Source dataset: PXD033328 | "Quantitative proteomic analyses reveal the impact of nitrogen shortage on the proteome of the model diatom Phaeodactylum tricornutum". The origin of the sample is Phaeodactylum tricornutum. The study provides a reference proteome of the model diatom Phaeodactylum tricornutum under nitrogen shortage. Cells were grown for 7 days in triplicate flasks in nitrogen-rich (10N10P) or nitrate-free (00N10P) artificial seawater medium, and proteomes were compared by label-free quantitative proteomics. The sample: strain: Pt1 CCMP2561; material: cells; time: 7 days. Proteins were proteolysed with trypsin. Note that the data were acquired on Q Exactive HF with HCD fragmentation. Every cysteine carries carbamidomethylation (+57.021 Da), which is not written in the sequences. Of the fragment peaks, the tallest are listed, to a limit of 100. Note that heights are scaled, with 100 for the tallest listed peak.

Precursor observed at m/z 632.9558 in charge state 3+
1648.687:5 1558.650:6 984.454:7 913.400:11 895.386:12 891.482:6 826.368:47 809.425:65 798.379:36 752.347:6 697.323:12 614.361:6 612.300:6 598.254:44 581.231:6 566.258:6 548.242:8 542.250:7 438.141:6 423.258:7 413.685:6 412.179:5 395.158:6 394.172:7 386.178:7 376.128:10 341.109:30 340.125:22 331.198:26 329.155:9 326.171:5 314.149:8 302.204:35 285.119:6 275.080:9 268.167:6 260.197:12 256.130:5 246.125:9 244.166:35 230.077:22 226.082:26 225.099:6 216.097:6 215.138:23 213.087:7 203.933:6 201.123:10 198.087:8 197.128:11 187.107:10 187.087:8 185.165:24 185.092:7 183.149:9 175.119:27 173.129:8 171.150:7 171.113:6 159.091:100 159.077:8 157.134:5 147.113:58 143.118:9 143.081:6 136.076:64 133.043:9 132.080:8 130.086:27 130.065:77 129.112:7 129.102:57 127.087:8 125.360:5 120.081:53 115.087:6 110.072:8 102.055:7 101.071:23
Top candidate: NDRPDIDSWTNCYIK (99%)
Modified residues: only the fixed ones | Formula: C81H121N23O28S | Bond coverage: 10 of 14 | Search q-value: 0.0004 | Protein: RRM domain-containing protein (PTTT1_LOCUS36835, A0A8J9T1G1) | Protein's organism: Phaeodactylum tricornutum | Neutral mass: 1895.846 Da
Peak annotations:
129.10	y1-H2O
129.11	imm. R
130.09	y1-NH3
133.04	imm. C(cam)
136.08	imm. Y
147.11	y1
159.09	imm. W
230.08	b2
260.20	y2
326.17	int(PDI)
376.13	int(TNC)
386.18	b3
413.69	b7++
423.26	y3
438.14	int(NCY)
566.26	y4-NH3
581.23	b5-NH3
598.25	b5
697.32	y5
798.38	y6
826.37	b7
895.39	b8-H2O
913.40	b8
984.45	y7